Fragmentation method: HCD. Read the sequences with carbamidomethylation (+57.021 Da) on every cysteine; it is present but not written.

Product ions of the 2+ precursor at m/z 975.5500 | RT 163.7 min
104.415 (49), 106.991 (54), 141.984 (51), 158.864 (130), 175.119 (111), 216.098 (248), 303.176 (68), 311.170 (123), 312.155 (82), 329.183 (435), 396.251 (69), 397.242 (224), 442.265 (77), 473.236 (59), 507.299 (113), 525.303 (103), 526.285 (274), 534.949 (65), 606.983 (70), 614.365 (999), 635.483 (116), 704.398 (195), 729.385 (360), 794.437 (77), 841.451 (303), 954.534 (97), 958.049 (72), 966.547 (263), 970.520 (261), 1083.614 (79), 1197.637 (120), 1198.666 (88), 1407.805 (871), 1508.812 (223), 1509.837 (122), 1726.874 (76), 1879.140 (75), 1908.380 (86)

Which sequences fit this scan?
QSLLTPLNLQIDPTIQR, 0.99

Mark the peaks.
614.365 y5, 1407.805 y12, 329.183 b3, 729.385 y6, 526.285 b5-NH3, 966.547 p-H2O++, 970.520 y8, 216.098 b2, 704.398 y12++, 311.170 b3-H2O, 1197.637 y10, 175.119 y1, 525.303 b5-H2O, 312.155 b3-NH3, 1083.614 y9, 442.265 b4, 303.176 y2

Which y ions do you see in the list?
y1, y2, y5, y6, y8, y9, y10 and y12.

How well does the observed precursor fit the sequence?
The calculated value is m/z 975.5546, and the resulting error is -4.7 ppm.

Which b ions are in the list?
b2, b3 and b4.

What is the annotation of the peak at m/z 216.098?
The peak at m/z 216.098 belongs to b2, i.e. the first 2 residues (QS), charge 1+.